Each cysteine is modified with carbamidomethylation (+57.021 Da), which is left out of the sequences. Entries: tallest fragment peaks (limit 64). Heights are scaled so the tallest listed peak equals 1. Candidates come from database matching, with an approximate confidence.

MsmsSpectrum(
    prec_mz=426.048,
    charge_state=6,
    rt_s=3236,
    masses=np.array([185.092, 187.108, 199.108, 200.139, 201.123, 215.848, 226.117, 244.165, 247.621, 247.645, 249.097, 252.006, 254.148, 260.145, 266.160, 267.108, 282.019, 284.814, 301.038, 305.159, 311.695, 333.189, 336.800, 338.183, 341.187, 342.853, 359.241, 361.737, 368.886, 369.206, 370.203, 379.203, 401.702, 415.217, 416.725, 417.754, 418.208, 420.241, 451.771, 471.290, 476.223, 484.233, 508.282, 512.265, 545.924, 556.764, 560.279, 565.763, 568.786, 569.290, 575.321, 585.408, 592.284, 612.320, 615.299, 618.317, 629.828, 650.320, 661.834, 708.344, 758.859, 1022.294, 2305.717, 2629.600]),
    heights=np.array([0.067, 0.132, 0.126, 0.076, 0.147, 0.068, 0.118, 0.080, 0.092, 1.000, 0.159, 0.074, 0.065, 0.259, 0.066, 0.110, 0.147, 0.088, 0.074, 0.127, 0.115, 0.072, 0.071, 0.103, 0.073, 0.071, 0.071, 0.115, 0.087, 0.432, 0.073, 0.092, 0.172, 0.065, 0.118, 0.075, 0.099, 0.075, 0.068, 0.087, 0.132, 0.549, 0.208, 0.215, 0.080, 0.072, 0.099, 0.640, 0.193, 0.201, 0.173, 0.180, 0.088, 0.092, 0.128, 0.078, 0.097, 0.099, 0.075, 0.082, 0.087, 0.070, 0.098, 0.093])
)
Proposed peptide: VSPTGEKVTHTGQVYDDKDYRR 0.90
Modifications: none
Chemical formula: C109H171N33O38
Matched intensity: 43%
Backbone bonds with an ion: 8 of 21
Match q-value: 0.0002
Residues the ladder does not order: V1-S2, P3-Q13, Y20-R22
What each peak is:
247.645: y3(2+)
305.159: y4(2+)
369.206: y5(2+)
284.814: y6(3+)
484.233: y7(2+)
565.763: y8(2+)
615.299: y9(2+)
187.108: b2
661.834: b13(2+)
592.284: y4-NH3
418.208: y6-NH3(2+)
556.764: y8-H2O(2+)
185.092: int SP
199.108: int PT
201.123: int VT
338.183: int VTH

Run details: Species listed for the study: Homo sapiens and Mus musculus. The protein sample was treated with trypsin for digestion. Tandem mass spectra were obtained on Q Exactive.